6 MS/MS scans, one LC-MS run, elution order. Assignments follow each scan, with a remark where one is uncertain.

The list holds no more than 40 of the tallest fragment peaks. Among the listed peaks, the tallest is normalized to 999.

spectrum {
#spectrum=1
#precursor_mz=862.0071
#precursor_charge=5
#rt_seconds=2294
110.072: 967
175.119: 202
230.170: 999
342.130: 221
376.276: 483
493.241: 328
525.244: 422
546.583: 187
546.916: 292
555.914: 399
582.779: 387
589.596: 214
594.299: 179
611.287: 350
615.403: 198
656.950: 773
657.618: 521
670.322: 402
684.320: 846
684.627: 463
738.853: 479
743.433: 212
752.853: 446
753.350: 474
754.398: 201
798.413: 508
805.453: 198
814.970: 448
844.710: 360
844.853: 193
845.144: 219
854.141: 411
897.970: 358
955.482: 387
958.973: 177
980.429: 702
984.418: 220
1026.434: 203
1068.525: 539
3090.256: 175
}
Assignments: [(175.119, "y1 +R"), (594.299, "y4 +YQQ"), (980.429, "y7 +PC[Carbamidomethyl]E"), (754.398, "y10++ +GLK[TMT6plex]"), (897.970, "y13++ +SIS"), (955.482, "y14++ +D"), (1068.525, "y16++ +PE"), (684.320, "b10++"), (752.853, "b11++ +H"), (984.418, "b15++"), (1026.434, "b16-NH3++"), (342.130, "int(PED)"), (615.403, "int(SGLK[TMT6plex])"), (110.072, "imm H"), (230.170, "tag ion"), (753.350, "b11++ iso1")]
Candidate: [TMT6plex]-C[Carbamidomethyl]QPGYRGDGFHC[Carbamidomethyl]TSDTVPEDSISGLK[TMT6plex]PC[Carbamidomethyl]EYQQR isolated at M+3
Reliability: 90%

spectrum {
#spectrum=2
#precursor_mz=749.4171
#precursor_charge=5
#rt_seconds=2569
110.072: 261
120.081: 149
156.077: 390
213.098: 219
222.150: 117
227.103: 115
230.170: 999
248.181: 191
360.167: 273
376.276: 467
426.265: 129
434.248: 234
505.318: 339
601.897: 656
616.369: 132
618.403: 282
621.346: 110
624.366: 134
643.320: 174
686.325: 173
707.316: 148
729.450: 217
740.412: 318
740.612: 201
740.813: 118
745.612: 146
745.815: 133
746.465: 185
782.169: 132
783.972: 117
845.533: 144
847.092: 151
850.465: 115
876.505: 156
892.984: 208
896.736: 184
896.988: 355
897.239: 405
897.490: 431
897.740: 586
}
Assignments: [(376.276, "y1 +K[TMT6plex]"), (505.318, "y2 +E"), (618.403, "y3 +I"), (746.465, "y4 +Q"), (845.533, "y5 +V"), (601.897, "y6++ +K[TMT6plex]"), (876.505, "y11++"), (222.150, "b2++ +[TMT6plex]-GR"), (434.248, "b6++"), (426.265, "b2-NH3"), (624.366, "b4-NH3"), (850.465, "b6-NH3"), (745.815, "precursor-H2O^5"), (120.081, "imm F"), (230.170, "tag ion")]
Candidate: [TMT6plex]-GRPTPEITWSK[TMT6plex]EEGEFTDK[TMT6plex]VQIEK[TMT6plex] + a sodium ion in place of a proton (+21.982 Da) (site open)
Reliability: 40%
Lower-ranked matches: other 60%

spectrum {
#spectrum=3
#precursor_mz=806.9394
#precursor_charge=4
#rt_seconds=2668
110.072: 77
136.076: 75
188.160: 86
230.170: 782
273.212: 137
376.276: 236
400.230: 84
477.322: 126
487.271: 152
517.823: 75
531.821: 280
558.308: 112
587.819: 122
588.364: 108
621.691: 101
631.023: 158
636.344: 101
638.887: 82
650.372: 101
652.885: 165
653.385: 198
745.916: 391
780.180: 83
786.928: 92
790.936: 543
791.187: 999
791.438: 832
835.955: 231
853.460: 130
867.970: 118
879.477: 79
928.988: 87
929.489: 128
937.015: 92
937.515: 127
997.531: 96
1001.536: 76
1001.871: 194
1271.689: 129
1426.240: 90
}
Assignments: [(376.276, "y1 +K[TMT6plex]"), (477.322, "y2 +T"), (487.271, "b3 +[TMT6plex]-AGE"), (558.308, "b4 +A"), (531.821, "b6++ +FK[TMT6plex]"), (588.364, "b7++ +L"), (652.885, "b8++ +E"), (745.916, "b10++ +AD"), (650.372, "y3-NH3"), (879.477, "y5-CH4SO"), (1271.689, "y9-CH4SO"), (937.015, "b14-NH3++"), (273.212, "a1"), (790.936, "precursor-CH4SO++++"), (400.230, "int(VSGR)"), (230.170, "tag ion"), (653.385, "b8++ iso1"), (791.187, "precursor-CH4SO++++ iso1"), (791.438, "precursor-CH4SO++++ iso2"), (937.515, "b14-NH3++ iso1")]
Candidate: [TMT6plex]-AGEAFK[TMT6plex]LEADVSGRPPPTM[Oxidation]EW[Trp->Kynurenin]TK[TMT6plex]
Reliability: 30%
Lower-ranked matches: other 70%

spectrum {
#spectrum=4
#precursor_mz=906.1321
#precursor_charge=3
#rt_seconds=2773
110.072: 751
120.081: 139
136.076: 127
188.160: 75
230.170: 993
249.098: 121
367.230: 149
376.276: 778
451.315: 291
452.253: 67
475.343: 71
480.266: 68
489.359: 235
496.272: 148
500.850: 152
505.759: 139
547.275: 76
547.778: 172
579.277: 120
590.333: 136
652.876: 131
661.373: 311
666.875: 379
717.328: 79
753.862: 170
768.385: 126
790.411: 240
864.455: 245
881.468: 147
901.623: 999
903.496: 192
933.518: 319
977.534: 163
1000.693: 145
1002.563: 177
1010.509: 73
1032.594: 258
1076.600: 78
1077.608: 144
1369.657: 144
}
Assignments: [(376.276, "y1 +K[TMT6plex]"), (489.359, "y2 +L"), (933.518, "y6"), (1032.594, "y7 +V"), (367.230, "b1 +[TMT6plex]-H"), (496.272, "b2 +E"), (768.385, "b5 +QGS"), (881.468, "b6 +I"), (1010.509, "b7 +E"), (505.759, "b7++"), (579.277, "b8++ +M[Oxidation]"), (717.328, "b10++ +FE"), (1369.657, "b10-CH4SO"), (110.072, "imm H"), (120.081, "imm F"), (230.170, "tag ion")]
Candidate: [TMT6plex]-HEQGSIEM[Oxidation]FEHLVNSNELK[TMT6plex] isolated at M+1
Reliability: 99%

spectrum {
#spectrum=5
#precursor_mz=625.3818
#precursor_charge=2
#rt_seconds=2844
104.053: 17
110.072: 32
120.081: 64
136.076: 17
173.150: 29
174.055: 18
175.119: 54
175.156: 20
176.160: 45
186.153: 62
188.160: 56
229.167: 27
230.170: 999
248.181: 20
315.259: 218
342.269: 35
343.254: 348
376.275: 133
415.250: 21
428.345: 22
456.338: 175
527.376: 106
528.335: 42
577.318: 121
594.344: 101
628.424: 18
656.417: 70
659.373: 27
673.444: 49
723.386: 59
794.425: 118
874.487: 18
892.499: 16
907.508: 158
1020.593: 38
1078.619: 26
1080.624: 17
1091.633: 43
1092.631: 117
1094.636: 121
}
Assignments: none made
Candidate: no reliable match

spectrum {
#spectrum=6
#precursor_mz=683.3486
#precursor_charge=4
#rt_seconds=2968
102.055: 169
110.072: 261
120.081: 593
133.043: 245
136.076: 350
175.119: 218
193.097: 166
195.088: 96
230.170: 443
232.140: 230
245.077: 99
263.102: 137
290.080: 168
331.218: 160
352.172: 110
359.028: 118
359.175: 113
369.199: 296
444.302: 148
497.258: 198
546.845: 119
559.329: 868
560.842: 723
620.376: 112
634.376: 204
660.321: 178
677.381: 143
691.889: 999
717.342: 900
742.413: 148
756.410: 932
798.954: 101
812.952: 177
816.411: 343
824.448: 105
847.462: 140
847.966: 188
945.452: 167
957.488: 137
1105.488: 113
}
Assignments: [(175.119, "y1 +R"), (232.140, "y2 +G"), (369.199, "y3 +H"), (497.258, "y4 +Q"), (660.321, "y5 +Y"), (717.342, "y6 +G"), (359.175, "y6++"), (816.411, "y7 +V"), (945.452, "y8 +E"), (1105.488, "y9 +C[Carbamidomethyl]"), (331.218, "b1 +[TMT6plex]-T"), (444.302, "b2 +L"), (559.329, "b3 +D"), (560.842, "b6++ +FGK[TMT6plex]"), (634.376, "b7++ +F"), (691.889, "b8++ +D"), (756.410, "b9++ +E"), (812.952, "b10++ +I"), (957.488, "b12++ +C[Carbamidomethyl]E"), (352.172, "y3-NH3"), (195.088, "int(HG)"), (245.077, "int(DE)"), (263.102, "int(DF)"), (290.080, "int(C[Carbamidomethyl]E)"), (677.381, "int(DFGK[TMT6plex])"), (102.055, "imm E"), (110.072, "imm H"), (120.081, "imm F"), (133.043, "imm C(cam)"), (136.076, "imm Y"), (230.170, "tag ion")]
Candidate: [TMT6plex]-TLDFGK[TMT6plex]FDEIC[Carbamidomethyl]EVGYQHGR isolated at M+1
Reliability: 99%

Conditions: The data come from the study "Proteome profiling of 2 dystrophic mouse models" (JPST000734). Sample species: Mus musculus. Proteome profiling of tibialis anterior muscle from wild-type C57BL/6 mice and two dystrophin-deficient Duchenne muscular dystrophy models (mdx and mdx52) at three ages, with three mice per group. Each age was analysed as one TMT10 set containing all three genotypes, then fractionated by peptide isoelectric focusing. The sample: strain: C57BL/6 background; material: tibialis anterior muscle; health: mixed: healthy and Duchenne muscular dystrophy models; multiplexed genotypes: wild type, mdx, mdx52 (3 mice each); fraction: IEF fraction 72. Proteins were cut into peptides with trypsin. The mass spectrometer used was Q Exactive, with HCD as the fragmentation method.